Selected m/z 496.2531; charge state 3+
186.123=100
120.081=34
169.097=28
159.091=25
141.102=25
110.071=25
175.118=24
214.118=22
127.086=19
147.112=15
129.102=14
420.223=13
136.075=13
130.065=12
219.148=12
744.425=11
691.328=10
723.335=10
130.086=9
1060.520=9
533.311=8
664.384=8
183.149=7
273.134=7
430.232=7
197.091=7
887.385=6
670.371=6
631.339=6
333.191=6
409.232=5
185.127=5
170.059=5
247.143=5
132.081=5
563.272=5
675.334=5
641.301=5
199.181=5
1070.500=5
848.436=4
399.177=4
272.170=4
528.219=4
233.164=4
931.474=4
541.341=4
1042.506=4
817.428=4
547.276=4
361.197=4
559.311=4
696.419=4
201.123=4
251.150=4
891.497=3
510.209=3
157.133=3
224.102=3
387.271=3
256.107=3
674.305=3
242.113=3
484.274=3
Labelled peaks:
y1	147.112
y2	333.191
y3	420.223
y4	533.311
y5	670.371
y6	817.428
y7	931.474
y8	1060.520
b2	214.118
y1-H2O	129.102
y1-NH3	130.086
y8-H2O	1042.506
b2-NH3	197.091
a2	186.123
internal IS	201.123
internal HI	251.150
internal NFH	399.177
internal Q(+0.98)NFH	528.219
immonium H	110.071
immonium F	120.081
immonium W	159.091
Leading candidate: NVNVQ(+0.98)NFHISWK, good, 85% or NVN(+0.98)VQNFHISWK, speculative, 10%
The fragments leave the site open.
Modifications: deamidation on Q5; Precursor error: +0.7 ppm; Matched intensity: 50%; Bonds covered: 9 of 11; Protein: Alpha-actinin-4 (ACTN4, O43707); Protein's organism: Homo sapiens; Observed mass: 1485.737 Da

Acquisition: The sample was taken from Homo sapiens. Sample conditions: material: eutopic endometrial stromal cells; method: SILAC spike-in standard, Q Exactive LC-MS/MS. Protease for the digest: trypsin. Method used for fragmentation: HCD.